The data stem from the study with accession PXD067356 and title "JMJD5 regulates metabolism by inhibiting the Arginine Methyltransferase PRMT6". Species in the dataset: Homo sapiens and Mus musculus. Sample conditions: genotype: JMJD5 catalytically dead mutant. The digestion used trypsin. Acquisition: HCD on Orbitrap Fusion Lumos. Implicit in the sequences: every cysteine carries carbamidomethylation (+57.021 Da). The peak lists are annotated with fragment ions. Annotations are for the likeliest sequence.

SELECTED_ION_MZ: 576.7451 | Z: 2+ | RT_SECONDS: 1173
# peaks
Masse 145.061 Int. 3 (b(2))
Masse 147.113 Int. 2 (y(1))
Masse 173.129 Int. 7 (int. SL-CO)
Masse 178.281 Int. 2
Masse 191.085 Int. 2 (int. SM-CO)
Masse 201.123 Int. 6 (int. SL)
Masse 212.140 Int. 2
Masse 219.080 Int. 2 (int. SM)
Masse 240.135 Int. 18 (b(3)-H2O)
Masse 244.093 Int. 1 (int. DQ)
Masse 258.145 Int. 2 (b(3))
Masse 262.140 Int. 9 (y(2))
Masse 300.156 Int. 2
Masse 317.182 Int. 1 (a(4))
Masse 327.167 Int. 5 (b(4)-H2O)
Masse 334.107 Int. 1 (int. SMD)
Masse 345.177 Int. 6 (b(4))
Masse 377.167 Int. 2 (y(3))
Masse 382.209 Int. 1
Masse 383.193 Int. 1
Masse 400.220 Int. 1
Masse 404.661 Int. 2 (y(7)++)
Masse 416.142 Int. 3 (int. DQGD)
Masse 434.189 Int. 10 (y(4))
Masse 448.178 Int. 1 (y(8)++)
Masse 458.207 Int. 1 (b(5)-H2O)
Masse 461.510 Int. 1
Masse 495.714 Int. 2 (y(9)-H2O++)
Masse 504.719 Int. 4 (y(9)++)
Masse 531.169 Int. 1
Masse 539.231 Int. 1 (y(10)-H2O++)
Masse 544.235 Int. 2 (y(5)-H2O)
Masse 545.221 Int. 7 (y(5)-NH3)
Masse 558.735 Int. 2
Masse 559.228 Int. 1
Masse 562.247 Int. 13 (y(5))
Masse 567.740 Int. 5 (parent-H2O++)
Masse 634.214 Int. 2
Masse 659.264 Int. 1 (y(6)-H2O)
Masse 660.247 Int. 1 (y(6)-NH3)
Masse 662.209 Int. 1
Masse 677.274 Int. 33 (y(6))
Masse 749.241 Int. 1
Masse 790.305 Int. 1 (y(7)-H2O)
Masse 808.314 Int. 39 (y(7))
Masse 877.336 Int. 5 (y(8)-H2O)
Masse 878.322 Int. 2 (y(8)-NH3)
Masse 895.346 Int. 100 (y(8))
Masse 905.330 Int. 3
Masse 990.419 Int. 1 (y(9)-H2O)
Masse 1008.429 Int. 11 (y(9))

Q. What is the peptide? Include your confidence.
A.
* GSLSMDQGDDK, 0.99

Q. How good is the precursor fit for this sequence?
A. Error in ppm: -0.7 (calculated m/z 576.7455).